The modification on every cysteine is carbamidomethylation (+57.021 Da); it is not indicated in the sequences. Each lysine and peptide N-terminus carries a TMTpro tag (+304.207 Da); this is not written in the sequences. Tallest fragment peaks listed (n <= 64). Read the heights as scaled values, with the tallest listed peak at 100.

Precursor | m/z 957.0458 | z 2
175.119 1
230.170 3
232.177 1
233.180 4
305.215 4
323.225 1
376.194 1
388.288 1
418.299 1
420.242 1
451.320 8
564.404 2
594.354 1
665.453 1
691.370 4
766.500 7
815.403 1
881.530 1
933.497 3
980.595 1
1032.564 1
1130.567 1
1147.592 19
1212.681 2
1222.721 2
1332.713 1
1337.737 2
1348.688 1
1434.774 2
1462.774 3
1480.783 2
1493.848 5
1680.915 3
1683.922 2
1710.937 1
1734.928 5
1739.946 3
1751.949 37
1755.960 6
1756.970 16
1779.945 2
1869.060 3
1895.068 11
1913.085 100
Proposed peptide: DRDLEVDTTLK (confidence 99%)
Chemical formula: C70[13C]14H143N17[15N]4O28; Calculated mass: 1912.0763 Da; Precursor error: +0.4 ppm; Matched intensity: 60%; Protein match: Collagen alpha-1(I) chain (COL1A1, A0A9F2KUT7); Protein positions: 1217-1227
Ion assignments: y1 (451.320), y2 (564.404), y3 (665.453), y4 (766.500), y5 (881.530), y6 (980.595), y8 (1222.721), y9 (1337.737), y10 (1493.848), b1 (420.242), b3 (691.370), b5 (933.497), b6 (1032.564), b7 (1147.592), b10 (1462.774), b7-NH3 (1130.567), a10 (1434.774), prec (1913.085), intact tag (305.215)

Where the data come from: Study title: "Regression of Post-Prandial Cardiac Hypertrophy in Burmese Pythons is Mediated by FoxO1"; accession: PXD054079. The sample derives from Python bivittatus. Peptides were generated by digestion with trypsin. The instrument was Q Exactive HF-X. These are deconvoluted peaks, so an ion of higher charge, the precursor included, can appear at its 1+ m/z.